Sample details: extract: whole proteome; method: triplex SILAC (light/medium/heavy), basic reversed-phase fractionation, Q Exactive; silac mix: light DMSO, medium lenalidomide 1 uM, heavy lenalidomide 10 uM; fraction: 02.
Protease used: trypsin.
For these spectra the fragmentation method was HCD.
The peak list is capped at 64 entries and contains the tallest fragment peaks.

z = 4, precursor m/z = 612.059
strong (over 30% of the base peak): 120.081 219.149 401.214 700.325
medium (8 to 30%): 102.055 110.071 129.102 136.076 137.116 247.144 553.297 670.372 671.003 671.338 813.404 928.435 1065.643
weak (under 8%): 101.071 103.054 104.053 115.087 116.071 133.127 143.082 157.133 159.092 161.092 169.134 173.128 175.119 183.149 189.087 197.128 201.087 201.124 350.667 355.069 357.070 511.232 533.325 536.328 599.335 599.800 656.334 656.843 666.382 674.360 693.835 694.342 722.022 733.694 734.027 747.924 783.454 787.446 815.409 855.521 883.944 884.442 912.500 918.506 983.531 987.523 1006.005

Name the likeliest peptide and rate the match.
FVSTPFHEIMSLKDLPSDPER (confident)

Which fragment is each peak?
175.119 (y1+), 401.214 (y3+), 700.325 (y6+), 350.667 (y6++), 813.404 (y7+), 928.435 (y8+), 694.342 (y12++), 815.409 (y14++), 883.944 (y15++), 1006.005 (y17++), 671.003 (y17+++), 733.694 (y19+++), 247.144 (b2+), 219.149 (a2+), 161.092 (int ST-CO), 173.128 (int SL-CO), 189.087 (int ST), 201.124 (int SL), 511.232 (int PFHE), 102.055 (Imm-E), 104.053 (Imm-M), 110.071 (Imm-H), 120.081 (Imm-F), 671.338 (y17+++ isotope), 734.027 (y19+++ isotope), 884.442 (y15++ isotope)

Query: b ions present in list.
b2.

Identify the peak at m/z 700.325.
m/z 700.325 represents y6+, namely the last 6 residues (PSDPER), charge 1+.